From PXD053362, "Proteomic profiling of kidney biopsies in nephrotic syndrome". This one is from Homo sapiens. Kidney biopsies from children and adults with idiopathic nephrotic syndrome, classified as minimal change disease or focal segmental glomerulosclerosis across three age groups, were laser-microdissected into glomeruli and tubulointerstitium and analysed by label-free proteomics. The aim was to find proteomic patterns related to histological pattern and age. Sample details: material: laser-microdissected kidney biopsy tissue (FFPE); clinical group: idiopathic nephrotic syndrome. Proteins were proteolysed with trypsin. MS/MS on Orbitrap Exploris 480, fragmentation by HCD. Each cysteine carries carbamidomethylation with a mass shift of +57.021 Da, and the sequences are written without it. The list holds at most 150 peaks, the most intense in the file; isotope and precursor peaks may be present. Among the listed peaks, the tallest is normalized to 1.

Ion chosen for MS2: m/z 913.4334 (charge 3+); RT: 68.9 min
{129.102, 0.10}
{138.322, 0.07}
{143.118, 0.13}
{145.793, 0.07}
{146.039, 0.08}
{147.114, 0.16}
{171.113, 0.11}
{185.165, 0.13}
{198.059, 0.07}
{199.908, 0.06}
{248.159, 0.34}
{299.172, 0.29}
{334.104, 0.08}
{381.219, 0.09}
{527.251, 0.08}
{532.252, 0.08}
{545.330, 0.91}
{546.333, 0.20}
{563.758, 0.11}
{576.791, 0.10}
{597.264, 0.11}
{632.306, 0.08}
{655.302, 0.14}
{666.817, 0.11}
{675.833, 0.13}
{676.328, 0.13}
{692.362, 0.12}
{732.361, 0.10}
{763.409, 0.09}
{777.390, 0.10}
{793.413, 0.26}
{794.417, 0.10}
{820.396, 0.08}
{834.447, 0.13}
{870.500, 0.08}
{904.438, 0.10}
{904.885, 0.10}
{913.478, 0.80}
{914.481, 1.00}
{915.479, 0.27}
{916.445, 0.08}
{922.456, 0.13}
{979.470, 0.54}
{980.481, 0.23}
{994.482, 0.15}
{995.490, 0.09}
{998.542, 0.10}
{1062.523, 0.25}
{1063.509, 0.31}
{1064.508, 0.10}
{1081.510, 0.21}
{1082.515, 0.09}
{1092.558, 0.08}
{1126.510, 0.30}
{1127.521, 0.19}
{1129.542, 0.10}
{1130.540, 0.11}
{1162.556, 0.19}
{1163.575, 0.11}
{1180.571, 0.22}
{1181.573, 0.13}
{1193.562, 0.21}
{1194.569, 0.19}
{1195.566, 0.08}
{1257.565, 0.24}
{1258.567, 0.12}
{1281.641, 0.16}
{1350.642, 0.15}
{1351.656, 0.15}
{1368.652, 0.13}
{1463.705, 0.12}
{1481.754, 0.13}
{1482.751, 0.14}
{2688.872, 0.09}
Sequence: GLQVVEHACSVTSLMM(ox)GETM(ox)PSITK
Posterior probability: 0.98
Modified residues: oxidation on M16 and oxidation on M20; Theoretical neutral mass: 2737.2795 Da; Precursor mass error: -0.4 ppm; Backbone bonds with an ion: 18 of 24; From protein: Methylmalonate-semialdehyde/malonate-semialdehyde dehydrogenase [acylating], mitochondrial (ALDH6A1, Q02252); Protein positions: 141-165; Protein's organism: Homo sapiens; Order taken from the database: G1-L2, V4-H7, P21-I23
Ion assignments: 545.330: y5, 979.470: y9, 248.159: y2, 1063.509: b10-H2O, 1126.510: y10, 299.172: b3, 915.479: y9-CH4SO, 793.413: y7, 1257.565: y11, 980.481: y9 iso1, 1180.571: b11, 1193.562: y11-CH4SO, 1081.510: b10, 546.333: y5 iso1, 1127.521: y10 iso1, 1162.556: b11-H2O, 1194.569: y11-CH4SO iso1, 1281.641: b12, 147.114: y1, 994.482: b9, 1351.656: b13-NH3, 1350.642: b13-H2O, 1482.751: b14 iso1, 676.328: b13-NH3++, 922.456: y8, 1481.754: b14, 1368.652: b13, 143.118: a2, 1181.573: b11 iso1, 675.833: b13-H2O++, 834.447: b8, 692.362: y6, 1258.567: y11 iso1, 1463.705: b14-H2O, 563.758: y10++, 1163.575: b11-NH3, 171.113: b2, 732.361: b14-H2O++, 1064.508: b10-H2O iso1, 129.102: y1-H2O, 904.438: y8-H2O, 794.417: y7 iso1, 1082.515: b10 iso1, 763.409: b7, 995.490: b9 iso1, 381.219: b4-NH3, 1195.566: y11-CH4SO iso2, 532.252: b10-H2O++, 820.396: y15-H2O++, 334.104: int. M(ox)GE, 632.306: b12-H2O++